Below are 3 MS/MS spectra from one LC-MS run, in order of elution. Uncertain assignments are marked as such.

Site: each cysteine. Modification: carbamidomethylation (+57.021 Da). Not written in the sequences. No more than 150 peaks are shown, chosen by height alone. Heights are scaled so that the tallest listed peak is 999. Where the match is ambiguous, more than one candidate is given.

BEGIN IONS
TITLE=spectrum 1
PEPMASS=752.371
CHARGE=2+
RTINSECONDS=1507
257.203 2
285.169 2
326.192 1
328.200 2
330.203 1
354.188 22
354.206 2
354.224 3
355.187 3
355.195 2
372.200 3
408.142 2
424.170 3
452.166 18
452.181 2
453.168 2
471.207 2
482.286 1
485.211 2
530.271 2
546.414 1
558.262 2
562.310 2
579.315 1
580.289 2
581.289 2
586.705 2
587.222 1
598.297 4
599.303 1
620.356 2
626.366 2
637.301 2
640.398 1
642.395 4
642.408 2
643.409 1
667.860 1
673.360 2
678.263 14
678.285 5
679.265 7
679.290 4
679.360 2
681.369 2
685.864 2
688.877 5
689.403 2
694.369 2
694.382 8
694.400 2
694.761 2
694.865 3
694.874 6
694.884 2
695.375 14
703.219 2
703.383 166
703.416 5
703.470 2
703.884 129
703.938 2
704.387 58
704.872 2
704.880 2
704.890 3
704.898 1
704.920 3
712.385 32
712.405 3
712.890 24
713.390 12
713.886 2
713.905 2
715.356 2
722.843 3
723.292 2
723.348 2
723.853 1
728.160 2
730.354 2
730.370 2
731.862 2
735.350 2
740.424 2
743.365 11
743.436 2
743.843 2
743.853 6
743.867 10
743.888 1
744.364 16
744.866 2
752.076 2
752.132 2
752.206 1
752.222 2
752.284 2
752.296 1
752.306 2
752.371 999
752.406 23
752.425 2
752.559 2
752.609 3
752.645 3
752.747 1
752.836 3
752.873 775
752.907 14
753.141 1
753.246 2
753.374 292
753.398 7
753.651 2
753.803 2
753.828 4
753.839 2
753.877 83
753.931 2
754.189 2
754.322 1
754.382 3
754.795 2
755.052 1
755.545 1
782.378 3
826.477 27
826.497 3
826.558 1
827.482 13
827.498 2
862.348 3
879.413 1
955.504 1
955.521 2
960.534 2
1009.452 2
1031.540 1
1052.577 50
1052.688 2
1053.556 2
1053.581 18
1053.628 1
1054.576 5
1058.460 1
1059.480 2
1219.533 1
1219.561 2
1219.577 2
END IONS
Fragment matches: 642.395 y6, 826.477 y8, 955.521 y9, 1052.577 y10, 1219.577 y11, 285.169 b2, 452.166 b3, 678.263 b5, 862.348 b7, 1058.460 b9, 328.200 y3-NH3, 712.405 y7-NH3, 354.188 b3-H3PO4, 580.289 b5-H3PO4, 424.170 a3, 703.383 prec-H3PO4++, 743.365 prec-H2O++, 743.853 prec-NH3++, 752.371 prec++, 453.168 b3 iso1, 679.265 b5 iso1, 703.884 prec-H3PO4++ iso1, 704.387 prec-H3PO4++ iso2, 704.890 prec-H3PO4++ iso3, 827.482 y8 iso1, 1053.581 y10 iso1, 1054.576 y10 iso2
Candidates: {"RQS(ph)PEPSPVTLGR": "good, 90%"}
Mods: phosphorylation on S3
Chemical formula: C60H103N20O23P
Calculated monoisotopic mass: 1502.7243 Da
Observed mass: 1502.727 Da
Residues whose order the peaks leave open: R1-Q2, P6-S7, P8-V9, T10-R13

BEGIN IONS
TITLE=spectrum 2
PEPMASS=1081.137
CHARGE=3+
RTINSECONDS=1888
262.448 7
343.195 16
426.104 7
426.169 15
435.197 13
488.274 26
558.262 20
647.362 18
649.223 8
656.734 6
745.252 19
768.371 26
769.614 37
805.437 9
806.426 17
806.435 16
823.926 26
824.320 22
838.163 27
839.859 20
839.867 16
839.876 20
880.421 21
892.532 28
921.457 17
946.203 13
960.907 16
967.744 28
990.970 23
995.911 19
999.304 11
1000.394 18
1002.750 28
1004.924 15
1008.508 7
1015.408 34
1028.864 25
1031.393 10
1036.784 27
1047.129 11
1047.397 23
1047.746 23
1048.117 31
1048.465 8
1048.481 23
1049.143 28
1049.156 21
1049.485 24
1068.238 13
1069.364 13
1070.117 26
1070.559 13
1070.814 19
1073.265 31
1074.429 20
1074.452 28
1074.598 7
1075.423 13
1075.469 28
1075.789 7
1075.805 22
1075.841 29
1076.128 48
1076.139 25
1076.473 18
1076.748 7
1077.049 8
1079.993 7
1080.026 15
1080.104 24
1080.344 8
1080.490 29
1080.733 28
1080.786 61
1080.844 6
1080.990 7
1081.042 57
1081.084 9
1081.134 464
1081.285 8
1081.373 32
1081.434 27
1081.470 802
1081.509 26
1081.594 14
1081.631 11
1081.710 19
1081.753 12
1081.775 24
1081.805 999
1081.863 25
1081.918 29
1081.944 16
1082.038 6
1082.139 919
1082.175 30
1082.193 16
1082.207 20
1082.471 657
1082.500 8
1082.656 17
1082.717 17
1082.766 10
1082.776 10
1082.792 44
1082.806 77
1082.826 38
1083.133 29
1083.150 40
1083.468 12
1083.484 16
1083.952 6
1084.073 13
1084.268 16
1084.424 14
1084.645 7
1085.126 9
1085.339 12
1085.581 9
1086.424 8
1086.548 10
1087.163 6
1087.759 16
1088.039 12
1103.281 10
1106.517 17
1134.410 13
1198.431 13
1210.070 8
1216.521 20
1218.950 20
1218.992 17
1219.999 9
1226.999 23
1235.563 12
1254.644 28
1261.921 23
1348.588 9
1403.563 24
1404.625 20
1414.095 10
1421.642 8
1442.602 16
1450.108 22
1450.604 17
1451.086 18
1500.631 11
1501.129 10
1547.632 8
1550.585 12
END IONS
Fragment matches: 435.197 y3, 647.362 y5, 805.437 y7, 1106.517 y10, 1235.563 y11, 960.907 y17++, 1216.521 y21++, 1450.108 y26++, 1500.631 y27++, 343.195 b3, 1218.992 b22++, 880.421 b9-NH3, 1008.508 b10-NH3, 1547.632 b14-NH3, 1048.481 prec-H3PO4+++, 1075.469 prec-NH3+++, 1081.134 prec+++, 1075.805 prec-NH3+++ iso1, 1076.139 prec-NH3+++ iso2, 1076.473 prec-NH3+++ iso3, 1450.604 y26++ iso1, 1501.129 y27++ iso1
Candidates: {"QLTPPEGSSKS(ph)EQDQAENEGEDSAVLMER": "speculative, 35%", "QLTPPEGS(ph)SKSEQDQAENEGEDSAVLMER": "speculative, 30%", "QLTPPEGSS(ph)KSEQDQAENEGEDSAVLMER": "speculative, 20%", "QLT(ph)PPEGSSKSEQDQAENEGEDSAVLMER": "speculative, 5%"}
Same sequence; the site is what is uncertain.
Observed mass: 3240.389 Da

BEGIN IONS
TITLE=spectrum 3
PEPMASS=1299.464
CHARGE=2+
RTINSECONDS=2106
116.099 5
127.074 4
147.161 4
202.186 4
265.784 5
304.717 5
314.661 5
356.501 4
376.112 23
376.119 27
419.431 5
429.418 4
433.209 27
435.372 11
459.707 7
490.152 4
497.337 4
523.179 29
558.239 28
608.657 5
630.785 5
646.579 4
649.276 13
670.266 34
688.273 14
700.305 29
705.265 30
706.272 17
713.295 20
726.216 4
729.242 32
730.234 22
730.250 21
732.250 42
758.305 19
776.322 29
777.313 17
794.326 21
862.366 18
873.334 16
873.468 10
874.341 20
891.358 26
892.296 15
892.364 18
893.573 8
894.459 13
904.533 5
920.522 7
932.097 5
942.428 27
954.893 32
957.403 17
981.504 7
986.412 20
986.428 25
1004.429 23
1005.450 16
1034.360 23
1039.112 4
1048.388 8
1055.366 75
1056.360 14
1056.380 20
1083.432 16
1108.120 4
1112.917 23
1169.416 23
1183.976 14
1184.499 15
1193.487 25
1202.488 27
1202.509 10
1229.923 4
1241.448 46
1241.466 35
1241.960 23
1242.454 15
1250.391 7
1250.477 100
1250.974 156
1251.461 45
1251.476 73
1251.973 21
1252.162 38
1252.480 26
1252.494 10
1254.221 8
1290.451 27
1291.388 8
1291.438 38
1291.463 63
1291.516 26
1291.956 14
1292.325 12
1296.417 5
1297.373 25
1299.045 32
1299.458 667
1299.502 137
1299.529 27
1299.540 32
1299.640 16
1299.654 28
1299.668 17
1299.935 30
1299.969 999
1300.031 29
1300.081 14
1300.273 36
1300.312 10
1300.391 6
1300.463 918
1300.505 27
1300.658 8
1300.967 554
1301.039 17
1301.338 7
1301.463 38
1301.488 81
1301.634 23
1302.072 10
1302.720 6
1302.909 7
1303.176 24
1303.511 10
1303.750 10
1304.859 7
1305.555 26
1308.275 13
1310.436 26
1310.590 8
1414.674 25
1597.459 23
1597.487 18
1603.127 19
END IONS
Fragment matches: 433.209 y3, 729.242 y5, 892.296 y6, 1055.366 y7, 1169.416 y18++, 376.119 b3, 705.265 b6, 776.322 b7, 794.326 y6-H3PO4, 957.403 y7-H3PO4, 954.893 y15-H3PO4++, 758.305 b7-H2O, 873.334 b8-NH3, 986.412 b9-NH3, 1250.477 prec-H3PO4++, 1290.451 prec-H2O++, 1299.458 prec++, 706.272 b6 iso1, 730.250 y5 iso1, 1250.974 prec-H3PO4++ iso1, 1251.476 prec-H3PO4++ iso2, 1251.973 prec-H3PO4++ iso3
Candidates: {"EMDESLANLS(ph)EDEYYS(ph)EEER": "good, 85%"}
Mods: phosphorylation on S10 and phosphorylation on S16
Chemical formula: C100H150N24O51P2S
Calculated monoisotopic mass: 2596.9078 Da
Observed mass: 2596.913 Da
Residues whose order the peaks leave open: E1-M2, E4-L6, N8-E13, S16-E17, E18-R20

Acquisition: Biological source: Homo sapiens. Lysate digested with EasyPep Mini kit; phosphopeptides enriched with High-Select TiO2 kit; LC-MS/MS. Recorded for this sample: strain: HEK293T; material: cell lysate; extract: TiO2 phosphopeptide enrichment; genotype: GFP only (control). The protein sample was treated with trypsin for digestion.